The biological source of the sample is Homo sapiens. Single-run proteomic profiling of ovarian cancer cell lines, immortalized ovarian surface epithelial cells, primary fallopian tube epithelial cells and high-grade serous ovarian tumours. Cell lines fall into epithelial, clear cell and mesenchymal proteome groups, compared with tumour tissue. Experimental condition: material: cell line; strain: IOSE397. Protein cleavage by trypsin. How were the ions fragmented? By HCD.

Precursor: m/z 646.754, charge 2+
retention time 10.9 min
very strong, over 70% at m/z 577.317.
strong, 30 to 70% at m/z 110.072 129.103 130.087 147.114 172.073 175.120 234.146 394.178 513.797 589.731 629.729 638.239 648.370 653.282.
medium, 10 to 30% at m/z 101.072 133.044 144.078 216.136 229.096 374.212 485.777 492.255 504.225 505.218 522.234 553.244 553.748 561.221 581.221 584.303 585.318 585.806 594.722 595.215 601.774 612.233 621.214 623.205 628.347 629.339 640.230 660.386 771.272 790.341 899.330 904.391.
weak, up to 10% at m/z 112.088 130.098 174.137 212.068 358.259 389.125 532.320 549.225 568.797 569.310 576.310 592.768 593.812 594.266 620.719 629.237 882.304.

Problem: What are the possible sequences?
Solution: NGGC(+57.02)NHMQC(+57.02)SK, confident

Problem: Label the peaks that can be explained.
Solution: 101.072 -> immonium Q, 110.072 -> immonium H, 129.103 -> y1-H2O, 130.087 -> y1-NH3, 133.044 -> immonium C(cam), 144.078 -> a2, 147.114 -> y1, 172.073 -> b2, 212.068 -> b3-NH3, 216.136 -> y2-H2O, 229.096 -> b3, 234.146 -> y2, 389.125 -> b4, 394.178 -> y3, 504.225 -> y4-H2O, 522.234 -> y4, 561.221 -> y9^2, 581.221 -> y10-NH3^2, 589.731 -> y10^2, 612.233 -> a6, 623.205 -> b6-NH3, 638.239 -> precursor-NH3^2, 640.230 -> b6, 653.282 -> y5, 771.272 -> b7, 790.341 -> y6, 882.304 -> b8-NH3, 899.330 -> b8, 904.391 -> y7

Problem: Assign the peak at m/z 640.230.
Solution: mz=640.230; ion=b6; description=the first 6 residues (NGGCNH), charge 1+